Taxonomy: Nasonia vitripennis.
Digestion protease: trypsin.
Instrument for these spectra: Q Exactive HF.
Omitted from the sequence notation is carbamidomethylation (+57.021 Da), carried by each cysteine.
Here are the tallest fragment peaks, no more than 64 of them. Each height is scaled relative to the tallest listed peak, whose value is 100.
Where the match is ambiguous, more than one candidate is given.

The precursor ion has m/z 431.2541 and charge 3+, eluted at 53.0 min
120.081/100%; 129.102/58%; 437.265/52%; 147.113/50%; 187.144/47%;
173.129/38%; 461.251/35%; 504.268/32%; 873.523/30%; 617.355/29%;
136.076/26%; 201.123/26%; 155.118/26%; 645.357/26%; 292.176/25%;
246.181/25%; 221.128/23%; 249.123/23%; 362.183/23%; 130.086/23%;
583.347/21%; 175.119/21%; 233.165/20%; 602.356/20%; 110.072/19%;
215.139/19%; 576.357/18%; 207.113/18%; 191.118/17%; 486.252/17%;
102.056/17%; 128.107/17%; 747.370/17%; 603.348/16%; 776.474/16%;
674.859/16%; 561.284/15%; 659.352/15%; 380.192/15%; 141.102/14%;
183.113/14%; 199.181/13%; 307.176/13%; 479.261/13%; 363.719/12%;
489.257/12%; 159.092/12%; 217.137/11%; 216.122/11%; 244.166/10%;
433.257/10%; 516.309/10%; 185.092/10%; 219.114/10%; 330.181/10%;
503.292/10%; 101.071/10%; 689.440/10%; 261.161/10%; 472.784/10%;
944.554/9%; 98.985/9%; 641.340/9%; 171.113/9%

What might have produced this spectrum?
VTFAPSIGMIKK
Reliability: confident

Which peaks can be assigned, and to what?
{"imm(F)": 120.081, "y1-H2O": 129.102, "y8^2": 437.265, "y1": 147.113, "a2": 173.129, "y8": 873.523, "b2": 201.123, "y1-NH3": 130.086, "y5": 576.357, "y7": 776.474, "b2-H2O": 183.113, "b3-H2O": 330.181, "y6": 689.440, "y9^2": 472.784, "y9": 944.554}
Apparently also in the isolation window: ELHVPTLEEVK/3 at m/z 431.91, with y2 246.181, b3 380.192, b4 479.261, y4 504.268, y5 617.355